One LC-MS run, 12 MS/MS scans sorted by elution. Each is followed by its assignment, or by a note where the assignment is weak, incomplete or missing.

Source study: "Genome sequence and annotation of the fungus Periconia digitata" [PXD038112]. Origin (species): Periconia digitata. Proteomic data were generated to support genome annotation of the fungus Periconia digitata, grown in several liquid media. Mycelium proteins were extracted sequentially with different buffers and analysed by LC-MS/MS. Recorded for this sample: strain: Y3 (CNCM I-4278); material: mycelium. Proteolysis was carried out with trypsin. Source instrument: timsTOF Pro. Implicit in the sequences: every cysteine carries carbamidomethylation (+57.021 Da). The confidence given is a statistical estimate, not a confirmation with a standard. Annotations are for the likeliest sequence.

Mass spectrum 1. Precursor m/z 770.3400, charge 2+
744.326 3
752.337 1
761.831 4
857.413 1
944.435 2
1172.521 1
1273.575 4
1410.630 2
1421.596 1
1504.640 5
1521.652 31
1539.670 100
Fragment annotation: 744.326 (y5); 761.831 (precursor-NH3²⁺); 857.413 (y6); 944.435 (y7); 1172.521 (y9); 1273.575 (y10); 1410.630 (y11); 1539.670 (precursor)
Hits: {"EHTNNSLYENYR": 0.90}

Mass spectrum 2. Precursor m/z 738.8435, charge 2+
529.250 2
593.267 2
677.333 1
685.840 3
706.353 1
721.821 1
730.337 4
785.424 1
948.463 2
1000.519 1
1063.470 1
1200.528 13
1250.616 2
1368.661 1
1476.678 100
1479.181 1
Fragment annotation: 529.250 (b4); 593.267 (y5); 706.353 (y6); 730.337 (precursor-NH3²⁺); 948.463 (y8); 1063.470 (y9); 1200.528 (y10); 1476.678 (precursor)
Hits: {"YIHDNQLASEMR": 0.90}

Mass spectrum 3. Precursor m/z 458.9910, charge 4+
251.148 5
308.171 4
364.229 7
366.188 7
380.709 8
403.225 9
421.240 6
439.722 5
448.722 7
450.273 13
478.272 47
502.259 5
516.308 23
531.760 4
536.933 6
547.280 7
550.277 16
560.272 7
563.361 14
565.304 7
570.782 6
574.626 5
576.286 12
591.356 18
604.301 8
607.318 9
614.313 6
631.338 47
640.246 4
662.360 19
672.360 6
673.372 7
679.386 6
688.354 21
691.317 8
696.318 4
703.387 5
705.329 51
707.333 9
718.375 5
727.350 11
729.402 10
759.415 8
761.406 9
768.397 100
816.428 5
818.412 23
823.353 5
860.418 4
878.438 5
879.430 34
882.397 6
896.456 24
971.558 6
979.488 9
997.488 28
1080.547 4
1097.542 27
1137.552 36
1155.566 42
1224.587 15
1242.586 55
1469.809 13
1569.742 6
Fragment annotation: 251.148 (IH internal); 308.171 (IHG internal); 364.229 (b3); 403.225 (y3); 439.722 (y7-H2O²⁺); 448.722 (y7²⁺); 478.272 (b5); 516.308 (y4); 563.361 (a6); 591.356 (b6); 614.313 (y5-NH3); 631.338 (y5); 768.397 (y6); 860.418 (y16²⁺); 878.438 (y7-H2O); 879.430 (y7-NH3); 896.456 (y7); 979.488 (y8-H2O); 997.488 (y8); 1080.547 (y9-H2O); 1137.552 (y10-H2O); 1155.566 (y10); 1224.587 (y11-H2O); 1242.586 (y11)
Hits: {"LIHGGLSGTTQHDLVER": 0.99}

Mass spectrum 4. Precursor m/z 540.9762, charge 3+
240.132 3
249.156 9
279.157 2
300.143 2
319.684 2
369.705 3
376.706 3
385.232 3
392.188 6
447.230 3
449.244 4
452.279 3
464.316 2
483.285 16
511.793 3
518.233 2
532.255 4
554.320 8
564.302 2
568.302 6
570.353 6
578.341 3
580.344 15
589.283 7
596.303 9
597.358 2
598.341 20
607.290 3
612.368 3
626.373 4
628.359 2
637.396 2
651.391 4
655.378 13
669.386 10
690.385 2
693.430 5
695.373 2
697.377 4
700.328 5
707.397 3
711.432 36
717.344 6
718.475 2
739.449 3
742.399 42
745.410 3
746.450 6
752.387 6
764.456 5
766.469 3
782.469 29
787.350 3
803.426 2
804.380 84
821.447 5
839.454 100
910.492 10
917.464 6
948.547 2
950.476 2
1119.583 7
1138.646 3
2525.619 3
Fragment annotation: 240.132 (APA internal); 249.156 (b5²⁺); 319.684 (y7-NH3²⁺); 447.230 (y10-NH3²⁺); 483.285 (y5); 554.320 (y6); 570.353 (a6); 580.344 (b6-H2O); 598.341 (b6); 655.378 (y7); 693.430 (b7-H2O); 711.432 (b7); 742.399 (y8); 745.410 (y16-H2O²⁺); 764.456 (b8-H2O); 782.469 (b8); 821.447 (y9-H2O); 839.454 (y9); 910.492 (y10); 948.547 (b10-H2O); 1138.646 (b12)
Hits: {"LGKPTTLAPSTAPAAPK": 0.90}

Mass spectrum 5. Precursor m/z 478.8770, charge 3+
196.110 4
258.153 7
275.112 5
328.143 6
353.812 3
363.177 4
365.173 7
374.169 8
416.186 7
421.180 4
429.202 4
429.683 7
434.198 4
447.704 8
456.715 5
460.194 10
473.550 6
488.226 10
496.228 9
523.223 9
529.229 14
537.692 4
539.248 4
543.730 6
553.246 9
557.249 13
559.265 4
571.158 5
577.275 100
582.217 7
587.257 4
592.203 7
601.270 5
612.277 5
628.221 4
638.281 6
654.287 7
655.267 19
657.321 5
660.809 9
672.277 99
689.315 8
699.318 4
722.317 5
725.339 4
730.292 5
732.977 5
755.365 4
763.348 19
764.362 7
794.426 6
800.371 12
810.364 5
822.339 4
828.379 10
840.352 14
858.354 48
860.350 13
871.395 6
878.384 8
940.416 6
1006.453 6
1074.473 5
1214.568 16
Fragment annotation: 363.177 (y3); 429.683 (b7²⁺); 460.194 (y4-H2O); 539.248 (b5-H2O); 543.730 (y9-H2O²⁺); 557.249 (b5); 559.265 (y5-H2O); 577.275 (y5); 672.277 (b6); 763.348 (y6); 840.352 (b7-H2O); 858.354 (b7); 878.384 (y7); 1214.568 (y10-H2O)
Hits: {"DSKPEDWVDESK": 0.90}

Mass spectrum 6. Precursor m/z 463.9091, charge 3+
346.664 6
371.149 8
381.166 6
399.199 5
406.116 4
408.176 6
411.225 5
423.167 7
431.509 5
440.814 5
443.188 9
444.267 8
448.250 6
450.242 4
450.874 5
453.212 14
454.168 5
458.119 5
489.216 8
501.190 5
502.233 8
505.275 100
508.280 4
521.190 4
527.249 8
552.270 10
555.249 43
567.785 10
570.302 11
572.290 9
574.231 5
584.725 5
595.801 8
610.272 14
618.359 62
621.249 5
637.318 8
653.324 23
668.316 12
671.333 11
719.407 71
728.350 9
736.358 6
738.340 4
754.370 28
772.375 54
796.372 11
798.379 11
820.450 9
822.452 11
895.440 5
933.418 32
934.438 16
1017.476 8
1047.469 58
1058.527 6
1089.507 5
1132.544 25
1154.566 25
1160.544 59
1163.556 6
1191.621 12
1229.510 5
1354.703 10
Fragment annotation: 371.149 (PDGT internal); 448.250 (y4); 505.275 (y5); 552.270 (b6-H2O); 595.801 (y12²⁺); 618.359 (y6); 653.324 (b7-H2O); 671.333 (b7); 719.407 (y7); 754.370 (b8-H2O); 772.375 (b8); 820.450 (y8)
Hits: {"AKPDGTTTLGGIMK": 0.90}

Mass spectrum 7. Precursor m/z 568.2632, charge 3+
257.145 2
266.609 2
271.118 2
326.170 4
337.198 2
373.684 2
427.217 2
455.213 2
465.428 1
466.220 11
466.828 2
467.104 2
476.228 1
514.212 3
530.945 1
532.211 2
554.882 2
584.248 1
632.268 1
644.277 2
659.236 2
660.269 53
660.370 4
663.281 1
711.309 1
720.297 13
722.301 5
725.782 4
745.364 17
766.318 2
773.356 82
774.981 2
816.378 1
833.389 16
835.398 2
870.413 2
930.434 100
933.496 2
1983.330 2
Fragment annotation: 266.609 (b4²⁺); 271.118 (b2-NH3); 326.170 (PLD internal); 476.228 (y4); 514.212 (b4-H2O); 532.211 (b4); 584.248 (PLDEE internal); 660.269 (b6); 720.297 (y6); 773.356 (b7); 833.389 (y7); 870.413 (b8); 930.434 (y8)
Hits: {"MRDEAGIPLDEEAEK": 0.90}

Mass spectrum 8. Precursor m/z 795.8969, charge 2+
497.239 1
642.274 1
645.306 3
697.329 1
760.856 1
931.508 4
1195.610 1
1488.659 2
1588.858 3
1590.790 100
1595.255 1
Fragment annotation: 497.239 (b5); 931.508 (y8); 1195.610 (y10)
Hits: {"(pyro)-QGNLTYPDKIETTK": 0.60}

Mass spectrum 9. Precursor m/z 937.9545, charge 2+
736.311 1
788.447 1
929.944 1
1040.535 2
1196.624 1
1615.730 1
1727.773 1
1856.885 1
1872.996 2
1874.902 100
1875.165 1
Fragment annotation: 736.311 (b7); 788.447 (y7); 1040.535 (y9); 1196.624 (y11); 1615.730 (b15); 1874.902 (precursor)
Hits: {"FSDVTEGVHDTAENLLK": 0.90}

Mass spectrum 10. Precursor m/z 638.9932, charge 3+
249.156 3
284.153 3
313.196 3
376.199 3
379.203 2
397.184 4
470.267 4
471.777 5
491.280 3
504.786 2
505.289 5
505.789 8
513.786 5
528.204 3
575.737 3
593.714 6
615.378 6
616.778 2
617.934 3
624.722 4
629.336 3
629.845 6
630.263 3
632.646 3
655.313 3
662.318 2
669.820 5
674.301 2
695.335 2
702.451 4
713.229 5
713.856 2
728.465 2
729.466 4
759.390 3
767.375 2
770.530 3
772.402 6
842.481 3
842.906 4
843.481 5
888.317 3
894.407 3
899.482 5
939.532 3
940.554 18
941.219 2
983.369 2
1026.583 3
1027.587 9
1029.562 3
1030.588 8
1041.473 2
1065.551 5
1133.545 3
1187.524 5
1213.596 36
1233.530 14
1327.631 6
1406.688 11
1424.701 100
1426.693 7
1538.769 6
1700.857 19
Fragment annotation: 491.280 (b4); 655.313 (y12-H2O²⁺); 772.402 (y7); 1213.596 (y11); 1327.631 (y12); 1406.688 (y13-H2O); 1424.701 (y13); 1700.857 (y15)
Hits: {"TIYIPNPSWANHGAVFK": 0.85}

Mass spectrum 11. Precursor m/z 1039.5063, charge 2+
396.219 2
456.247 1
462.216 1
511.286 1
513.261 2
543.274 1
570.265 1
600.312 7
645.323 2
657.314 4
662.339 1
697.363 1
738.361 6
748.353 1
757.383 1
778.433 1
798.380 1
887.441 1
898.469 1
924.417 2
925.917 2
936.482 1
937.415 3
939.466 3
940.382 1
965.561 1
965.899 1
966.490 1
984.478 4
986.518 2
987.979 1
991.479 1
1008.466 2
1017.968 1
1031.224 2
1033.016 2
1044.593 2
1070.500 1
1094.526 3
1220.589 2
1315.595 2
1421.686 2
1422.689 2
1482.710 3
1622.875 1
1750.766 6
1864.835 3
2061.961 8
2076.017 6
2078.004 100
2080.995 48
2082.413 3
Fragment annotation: 456.247 (b4); 462.216 (y4); 513.261 (b5); 657.314 (b7); 738.361 (y6); 924.417 (y17-H2O²⁺); 984.478 (b10); 1094.526 (y9); 1421.686 (y12); 1422.689 (y12 isotope); 2078.004 (precursor)
Hits: {"VIDQGGSPMVQVEYLGEEK": 0.90}

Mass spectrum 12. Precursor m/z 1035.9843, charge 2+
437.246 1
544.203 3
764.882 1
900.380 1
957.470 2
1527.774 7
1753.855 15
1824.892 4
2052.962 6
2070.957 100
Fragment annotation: 437.246 (y3); 544.203 (b5); 900.380 (b9); 957.470 (y7); 1527.774 (y13); 1753.855 (y15); 1824.892 (y16); 2070.957 (precursor)
Hits: {"MDAPEPTGTTLYEDIYVR": 0.90}